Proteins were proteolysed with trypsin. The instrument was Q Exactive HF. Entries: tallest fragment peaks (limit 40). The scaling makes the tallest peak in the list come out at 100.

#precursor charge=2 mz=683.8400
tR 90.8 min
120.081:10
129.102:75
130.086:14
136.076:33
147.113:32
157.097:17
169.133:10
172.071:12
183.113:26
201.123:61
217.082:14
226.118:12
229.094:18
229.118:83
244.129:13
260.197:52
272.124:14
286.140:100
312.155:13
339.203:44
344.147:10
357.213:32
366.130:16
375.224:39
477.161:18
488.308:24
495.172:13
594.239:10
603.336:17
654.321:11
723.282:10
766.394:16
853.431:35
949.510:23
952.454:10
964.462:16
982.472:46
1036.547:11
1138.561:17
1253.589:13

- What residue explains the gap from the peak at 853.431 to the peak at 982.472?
  Peak-to-peak difference 129.041; matches glutamate (E), residue mass 129.043.

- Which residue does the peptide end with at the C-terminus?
  Lysine, K.

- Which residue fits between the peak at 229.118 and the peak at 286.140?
  The gap amounts to 57.022; the matching residue is glycine (G) at residue mass 57.021.

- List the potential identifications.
  LDGVESYDIDLK
Est. probability: 99%

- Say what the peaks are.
  m/z 129.102: y1-18
m/z 130.086: y1-17
m/z 136.076: imm Y
m/z 147.113: y1
m/z 157.097: int. GV
m/z 201.123: a2
m/z 217.082: int. ES
m/z 229.118: b2
m/z 260.197: y2
m/z 272.124: int. DGV
m/z 286.140: b3
m/z 344.147: int. DID
m/z 357.213: y3-18
m/z 366.130: int. SYD
m/z 375.224: y3
m/z 488.308: y4
m/z 495.172: int. ESYD
m/z 603.336: y5
m/z 766.394: y6
m/z 853.431: y7
m/z 964.462: y8-18
m/z 982.472: y8
m/z 1138.561: y10
m/z 1253.589: y11

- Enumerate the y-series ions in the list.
  y1, y2, y3, y4, y5, y6, y7, y8, y10 and y11.

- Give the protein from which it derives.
  HMA domain-containing protein (GLYMA_20G187100, A0A0R0EEE4), residues 69 to 80 (shared; other genes: 2).

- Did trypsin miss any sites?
  None were missed.

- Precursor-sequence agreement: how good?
  Calc. m/z 683.8405, error -0.7 ppm.